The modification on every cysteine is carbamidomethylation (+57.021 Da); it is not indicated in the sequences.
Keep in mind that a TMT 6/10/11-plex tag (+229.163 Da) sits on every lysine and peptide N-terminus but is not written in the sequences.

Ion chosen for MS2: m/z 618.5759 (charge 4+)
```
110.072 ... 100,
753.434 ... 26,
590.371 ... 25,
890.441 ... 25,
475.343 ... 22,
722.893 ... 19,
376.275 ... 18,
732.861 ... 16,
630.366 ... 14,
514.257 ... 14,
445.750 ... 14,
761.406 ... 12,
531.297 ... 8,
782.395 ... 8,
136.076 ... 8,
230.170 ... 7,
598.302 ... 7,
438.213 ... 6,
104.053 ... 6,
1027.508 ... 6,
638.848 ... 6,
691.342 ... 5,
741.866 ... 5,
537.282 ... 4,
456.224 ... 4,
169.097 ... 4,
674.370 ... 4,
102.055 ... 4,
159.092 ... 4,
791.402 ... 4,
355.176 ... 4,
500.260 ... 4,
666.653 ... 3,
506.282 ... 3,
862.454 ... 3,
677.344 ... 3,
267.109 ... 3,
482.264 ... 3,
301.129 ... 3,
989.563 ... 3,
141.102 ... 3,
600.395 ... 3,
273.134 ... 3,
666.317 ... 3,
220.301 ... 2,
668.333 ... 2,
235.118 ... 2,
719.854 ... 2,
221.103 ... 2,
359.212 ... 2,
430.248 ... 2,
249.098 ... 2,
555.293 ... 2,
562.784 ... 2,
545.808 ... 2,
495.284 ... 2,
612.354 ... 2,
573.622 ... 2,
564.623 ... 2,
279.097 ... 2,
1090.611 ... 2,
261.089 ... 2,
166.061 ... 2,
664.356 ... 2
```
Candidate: EATVMEHPAWTVHYDVK, high, 99%
Mods: only the fixed ones
Theoretical neutral mass: 2470.2721 Da
Precursor mass error: +1.0 ppm
Share of listed intensity explained: 92%
Backbone bonds with an ion: 16 of 16
Order taken from the database: none
Fragment matches: [(102.055, "immonium E"), (104.053, "immonium M"), (110.072, "immonium H"), (136.076, "immonium Y"), (141.102, "PA-CO internal"), (159.092, "immonium W"), (169.097, "PA internal"), (230.170, "whole tag"), (235.118, "HP internal"), (249.098, "EH-H2O internal"), (261.089, "ME internal"), (267.109, "EH internal"), (273.134, "HY-CO internal"), (279.097, "YD internal"), (301.129, "HY internal"), (355.176, "PAW internal"), (359.212, "b1"), (376.275, "y1"), (430.248, "b2"), (445.750, "y5 2+"), (456.224, "PAWT internal"), (475.343, "y2"), (482.264, "y10 3+"), (495.284, "y6 2+"), (514.257, "b7 2+"), (531.297, "b3"), (545.808, "y7 2+"), (555.293, "PAWTV internal"), (562.784, "b8 2+"), (573.622, "b13 3+"), (590.371, "y3"), (598.302, "b9 2+"), (612.354, "b4-H2O"), (630.366, "b4"), (638.848, "y8 2+"), (666.317, "b15 3+"), (666.653, "b15 3+ isotope"), (674.370, "y9 2+"), (691.342, "b10 2+"), (722.893, "y10 2+"), (732.861, "b11-H2O 2+"), (741.866, "b11 2+"), (753.434, "y4"), (761.406, "b5"), (782.395, "b12-H2O 2+"), (791.402, "b12 2+"), (862.454, "a6"), (890.441, "b6"), (989.563, "y6"), (1027.508, "b7"), (1090.611, "y7")]

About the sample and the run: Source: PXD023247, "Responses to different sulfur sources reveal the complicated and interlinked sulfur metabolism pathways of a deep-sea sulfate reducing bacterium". The specimen is from Oceanidesulfovibrio marinus. Sample conditions: run type: fraction series; strain: CS1; material: cells. Proteins were subjected to digestion with trypsin. The measurements used Q Exactive Plus as the mass spectrometer and HCD for fragmentation.